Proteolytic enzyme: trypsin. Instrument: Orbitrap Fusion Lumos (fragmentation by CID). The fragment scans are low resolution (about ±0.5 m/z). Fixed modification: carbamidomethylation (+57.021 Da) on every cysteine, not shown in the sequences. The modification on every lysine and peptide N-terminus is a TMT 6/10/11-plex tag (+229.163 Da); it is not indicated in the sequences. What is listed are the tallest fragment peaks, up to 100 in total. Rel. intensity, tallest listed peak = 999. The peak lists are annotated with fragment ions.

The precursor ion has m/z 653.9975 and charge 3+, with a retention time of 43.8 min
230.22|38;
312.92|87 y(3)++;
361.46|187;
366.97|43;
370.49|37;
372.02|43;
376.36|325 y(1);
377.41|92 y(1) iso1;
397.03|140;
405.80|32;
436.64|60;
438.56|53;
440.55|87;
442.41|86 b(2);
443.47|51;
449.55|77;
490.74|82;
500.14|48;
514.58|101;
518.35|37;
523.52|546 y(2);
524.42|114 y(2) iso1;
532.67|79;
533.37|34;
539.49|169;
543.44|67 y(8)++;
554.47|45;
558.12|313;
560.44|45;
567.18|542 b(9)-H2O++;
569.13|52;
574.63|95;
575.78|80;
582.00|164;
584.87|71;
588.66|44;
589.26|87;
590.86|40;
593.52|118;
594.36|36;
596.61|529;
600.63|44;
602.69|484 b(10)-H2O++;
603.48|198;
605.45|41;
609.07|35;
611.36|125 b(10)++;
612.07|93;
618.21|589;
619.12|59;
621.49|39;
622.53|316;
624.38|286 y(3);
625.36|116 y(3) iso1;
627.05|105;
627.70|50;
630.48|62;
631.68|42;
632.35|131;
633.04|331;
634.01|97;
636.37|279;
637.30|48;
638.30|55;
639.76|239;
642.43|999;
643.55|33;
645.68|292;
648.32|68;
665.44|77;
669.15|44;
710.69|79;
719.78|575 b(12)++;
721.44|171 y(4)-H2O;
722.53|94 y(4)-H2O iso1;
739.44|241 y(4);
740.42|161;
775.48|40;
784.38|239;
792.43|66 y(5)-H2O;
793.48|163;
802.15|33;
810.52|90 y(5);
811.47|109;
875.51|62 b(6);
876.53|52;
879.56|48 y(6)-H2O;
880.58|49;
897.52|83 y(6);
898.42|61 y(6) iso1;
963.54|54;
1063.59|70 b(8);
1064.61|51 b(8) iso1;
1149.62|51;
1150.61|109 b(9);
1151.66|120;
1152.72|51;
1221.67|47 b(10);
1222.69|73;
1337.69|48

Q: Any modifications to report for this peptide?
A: Yes, this peptide has oxidation on M13.

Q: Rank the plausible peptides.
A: VISEGCSTSADTM(ox)K (confidence 99%)